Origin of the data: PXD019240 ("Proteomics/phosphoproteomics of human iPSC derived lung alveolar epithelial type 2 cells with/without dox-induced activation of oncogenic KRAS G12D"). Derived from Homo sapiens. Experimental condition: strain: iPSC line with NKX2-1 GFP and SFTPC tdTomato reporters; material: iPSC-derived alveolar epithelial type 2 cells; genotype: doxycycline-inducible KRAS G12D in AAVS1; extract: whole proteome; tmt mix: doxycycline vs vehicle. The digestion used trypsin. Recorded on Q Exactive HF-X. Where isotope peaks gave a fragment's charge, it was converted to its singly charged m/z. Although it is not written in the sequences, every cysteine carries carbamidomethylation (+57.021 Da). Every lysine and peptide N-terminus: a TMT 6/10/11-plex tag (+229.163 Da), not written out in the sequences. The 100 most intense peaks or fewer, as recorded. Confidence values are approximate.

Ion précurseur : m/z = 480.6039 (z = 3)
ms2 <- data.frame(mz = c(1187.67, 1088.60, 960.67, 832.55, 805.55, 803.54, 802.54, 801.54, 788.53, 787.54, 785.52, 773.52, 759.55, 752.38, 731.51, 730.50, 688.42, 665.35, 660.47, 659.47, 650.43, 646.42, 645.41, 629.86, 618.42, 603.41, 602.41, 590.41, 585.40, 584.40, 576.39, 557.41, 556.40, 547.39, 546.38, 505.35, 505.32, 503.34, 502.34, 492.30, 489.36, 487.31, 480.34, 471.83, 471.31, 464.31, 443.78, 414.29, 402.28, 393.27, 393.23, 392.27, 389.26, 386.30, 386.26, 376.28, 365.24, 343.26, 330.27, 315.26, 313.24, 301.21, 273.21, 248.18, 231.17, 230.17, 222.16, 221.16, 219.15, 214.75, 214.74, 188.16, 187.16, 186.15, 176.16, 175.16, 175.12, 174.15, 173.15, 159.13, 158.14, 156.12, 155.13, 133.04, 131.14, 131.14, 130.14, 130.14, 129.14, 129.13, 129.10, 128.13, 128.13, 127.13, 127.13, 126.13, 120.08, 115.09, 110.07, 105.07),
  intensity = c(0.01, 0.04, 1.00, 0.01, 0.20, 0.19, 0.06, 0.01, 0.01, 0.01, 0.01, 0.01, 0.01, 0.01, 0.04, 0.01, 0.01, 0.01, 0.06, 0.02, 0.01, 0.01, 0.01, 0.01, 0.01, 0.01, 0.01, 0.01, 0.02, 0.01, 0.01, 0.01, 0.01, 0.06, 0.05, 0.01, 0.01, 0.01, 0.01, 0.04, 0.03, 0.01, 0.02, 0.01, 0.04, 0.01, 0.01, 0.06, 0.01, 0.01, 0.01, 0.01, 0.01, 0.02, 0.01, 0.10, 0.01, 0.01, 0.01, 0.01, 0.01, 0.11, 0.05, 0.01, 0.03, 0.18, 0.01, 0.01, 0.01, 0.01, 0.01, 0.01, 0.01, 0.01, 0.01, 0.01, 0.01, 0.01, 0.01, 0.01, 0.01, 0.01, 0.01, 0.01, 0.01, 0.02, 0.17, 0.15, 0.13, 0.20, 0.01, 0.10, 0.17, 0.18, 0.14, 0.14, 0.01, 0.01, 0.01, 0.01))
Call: YVPVSCEK - strong, 90%
PTMs: only the fixed ones | Calculated monoisotopic mass: 1438.7896 Da | Intensity explained: 44% | Precursor neutral mass: 1438.790 Da | Order not shown by the fragments: P3-V4
Peak assignments: y1 at 376.28, y2 at 505.32, y3 at 665.35, y4 at 752.38, b1 at 393.23, b2 at 492.30, b4 at 688.42, y2-H2O at 487.31, a1 at 365.24, a2 at 464.31, C(cam) immonium at 133.04, intact tag at 230.17, reporter at 126.13, reporter at 127.13, reporter at 127.13, reporter at 128.13, reporter at 128.13, reporter at 129.13, reporter at 129.14, reporter at 130.14, reporter at 130.14, reporter at 131.14, reporter at 131.14, intact tag isotope at 231.17